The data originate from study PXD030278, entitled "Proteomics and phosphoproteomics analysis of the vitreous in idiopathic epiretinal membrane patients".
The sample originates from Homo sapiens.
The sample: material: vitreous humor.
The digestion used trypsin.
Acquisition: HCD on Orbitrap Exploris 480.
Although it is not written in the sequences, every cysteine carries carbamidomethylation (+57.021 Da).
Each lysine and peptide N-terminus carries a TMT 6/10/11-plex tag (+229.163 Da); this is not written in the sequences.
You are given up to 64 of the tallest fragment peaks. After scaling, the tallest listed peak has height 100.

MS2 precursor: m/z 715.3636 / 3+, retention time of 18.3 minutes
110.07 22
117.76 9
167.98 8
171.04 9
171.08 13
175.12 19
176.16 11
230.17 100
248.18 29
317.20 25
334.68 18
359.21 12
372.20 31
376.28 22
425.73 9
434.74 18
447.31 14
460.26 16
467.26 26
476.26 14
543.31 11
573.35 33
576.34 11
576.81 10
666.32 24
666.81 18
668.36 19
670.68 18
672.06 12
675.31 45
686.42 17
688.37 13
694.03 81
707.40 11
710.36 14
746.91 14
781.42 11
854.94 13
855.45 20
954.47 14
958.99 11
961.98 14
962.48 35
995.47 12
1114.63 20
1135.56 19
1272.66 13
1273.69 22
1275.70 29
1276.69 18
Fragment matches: 175.12 is y1 | 359.21 is b1 | 460.26 is b2 | 573.35 is b3 | 686.42 is b4 | 1135.56 is b8 | 746.91 is b9(2+) | 854.94 is b11(2+) | 372.20 is y3-64 | 694.03 is precursor-64(3+) | 230.17 is tag ion
Call: ETILCSSDKTDM(ox)NR, probability 0.90
Molecular formula: C81[13C]8H152N22[15N]2O32S2
Monoisotopic mass: 2143.0655 Da
Mass error: +1.6 ppm
Backbone bonds with an ion: 8 of 13
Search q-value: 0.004
Source protein: Calsyntenin-1 (CLSTN1, O94985)
Location: 402-415
Neutral mass: 2143.069 Da